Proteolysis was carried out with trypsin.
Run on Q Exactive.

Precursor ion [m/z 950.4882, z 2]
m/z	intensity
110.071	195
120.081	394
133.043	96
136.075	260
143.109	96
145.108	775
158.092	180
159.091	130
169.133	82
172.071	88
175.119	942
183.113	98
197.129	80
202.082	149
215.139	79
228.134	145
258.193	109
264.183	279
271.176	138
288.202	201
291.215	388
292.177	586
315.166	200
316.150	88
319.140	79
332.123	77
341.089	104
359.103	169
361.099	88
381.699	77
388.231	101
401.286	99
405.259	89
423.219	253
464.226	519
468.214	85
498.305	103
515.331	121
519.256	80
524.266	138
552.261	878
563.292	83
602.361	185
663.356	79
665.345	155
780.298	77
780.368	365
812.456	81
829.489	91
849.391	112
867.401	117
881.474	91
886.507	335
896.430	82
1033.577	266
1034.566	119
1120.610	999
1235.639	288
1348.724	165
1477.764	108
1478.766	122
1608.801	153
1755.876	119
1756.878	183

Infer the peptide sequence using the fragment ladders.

Converting the precursor at m/z 950.4882 (2+) to neutral mass gives 1898.962 Da.

Take water plus a proton (19.018) as the start and read the y series from the C-terminus:
y1 175.119: +156.101 = R
y2 288.202: +113.083 = L/I
y3 401.286: +113.084 = L/I
y4 515.331: +114.045 = N
y5 602.361: +87.030 = S
y7 829.489: +227.128 = a gap that could be A + R, or L/I + N, or Q + V
y8 886.507: +57.018 = G
y9 1033.577: +147.070 = F
y10 1120.610: +87.033 = S
y11 1235.639: +115.029 = D
y12 1348.724: +113.085 = L/I
y13 1477.764: +129.040 = E
y14 1608.801: +131.037 = M
Spacing between the final y ion and MH+: 291.17 = F with the terminal +144.10

Take a proton (1.007) as the start and read the b series from the N-terminus:
b1 292.177: +291.170 = F with the terminal +144.10
b2 423.219: +131.042 = M
b3 552.261: +129.042 = E
b4 665.345: +113.084 = L/I
b5 780.368: +115.023 = D
b6 867.401: +87.033 = S

These singly charged ions give only part of the sequence: [+144.1021]-FMELDSFG[227.128]SNLLR. I and L are not distinguished.

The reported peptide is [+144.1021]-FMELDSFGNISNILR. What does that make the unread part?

Gap 227.128 -> NI (227.127)
Whole peptide: calculated 1898.968 Da, measured 1898.962.

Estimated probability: 0.99
Peaks accounted for: 120.081 = imm. F, 145.108 = whole tag, 158.092 = y1-NH3, 172.071 = int GN, 175.119 = y1, 202.082 = int SN, 228.134 = int NI, 264.183 = a1, 271.176 = y2-NH3, 288.202 = y2, 292.177 = b1, 315.166 = int NIS, 316.150 = int LDS, 319.140 = int FGN, 401.286 = y3, 423.219 = b2, 498.305 = y4-NH3, 515.331 = y4, 524.266 = a3, 552.261 = b3, 602.361 = y5, 665.345 = b4, 780.368 = b5, 812.456 = y7-NH3, 829.489 = y7, 849.391 = b6-H2O, 867.401 = b6, 886.507 = y8, 1033.577 = y9, 1120.610 = y10, 1235.639 = y11, 1348.724 = y12, 1477.764 = y13, 1478.766 = y13 M+1, 1608.801 = y14